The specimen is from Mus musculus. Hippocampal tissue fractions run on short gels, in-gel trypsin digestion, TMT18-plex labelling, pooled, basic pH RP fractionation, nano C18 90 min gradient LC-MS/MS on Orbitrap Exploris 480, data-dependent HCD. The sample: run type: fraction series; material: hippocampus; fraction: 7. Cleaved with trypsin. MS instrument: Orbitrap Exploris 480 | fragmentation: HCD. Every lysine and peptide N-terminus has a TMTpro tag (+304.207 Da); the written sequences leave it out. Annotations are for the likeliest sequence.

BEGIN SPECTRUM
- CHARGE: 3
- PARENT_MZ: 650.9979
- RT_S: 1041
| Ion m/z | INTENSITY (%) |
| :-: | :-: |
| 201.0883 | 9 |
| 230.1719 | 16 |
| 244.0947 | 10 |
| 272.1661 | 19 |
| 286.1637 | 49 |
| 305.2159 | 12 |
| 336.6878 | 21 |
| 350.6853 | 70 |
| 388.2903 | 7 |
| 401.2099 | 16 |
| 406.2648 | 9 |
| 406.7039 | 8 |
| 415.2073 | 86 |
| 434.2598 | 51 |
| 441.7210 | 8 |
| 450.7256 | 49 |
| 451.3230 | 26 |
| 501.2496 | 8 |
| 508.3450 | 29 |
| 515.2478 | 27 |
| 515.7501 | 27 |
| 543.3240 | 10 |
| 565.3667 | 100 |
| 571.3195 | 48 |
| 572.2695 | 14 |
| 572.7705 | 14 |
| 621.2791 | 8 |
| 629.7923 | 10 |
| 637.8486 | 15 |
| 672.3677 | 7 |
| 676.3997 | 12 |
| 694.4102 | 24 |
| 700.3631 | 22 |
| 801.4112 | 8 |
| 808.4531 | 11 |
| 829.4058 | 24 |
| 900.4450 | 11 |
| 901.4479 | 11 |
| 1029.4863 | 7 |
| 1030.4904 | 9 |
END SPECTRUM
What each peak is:
y1 451.3230
y2 508.3450
y3 565.3667
y4 694.4102
y5 808.4531
b1 434.2598
b2 571.3195
b2++ 286.1637
b3 700.3631
b3++ 350.6853
b4 829.4058
b4++ 415.2073
b5 900.4450
b5++ 450.7256
b6 1029.4863
b6++ 515.2478
b7++ 572.2695
y4-H2O 676.3997
b5-H2O++ 441.7210
a1 406.2648
a2 543.3240
a3 672.3677
a4 801.4112
EA internal 201.0883
EN internal 244.0947
intact tag 305.2159
b6++ isotope 515.7501
b7++ isotope 572.7705
b5 isotope 901.4479
b6 isotope 1030.4904
Rank 1: EHEEAENNEGGK
Confidence: 99%
Modified residues: only the fixed ones
Calculated mass: 1949.9576 Da
Matched intensity: 86%
Source protein: Solute carrier family 12 member 5 (Slc12a5, Q91V14)
Position in protein: 100-111
Protein's organism: Mus musculus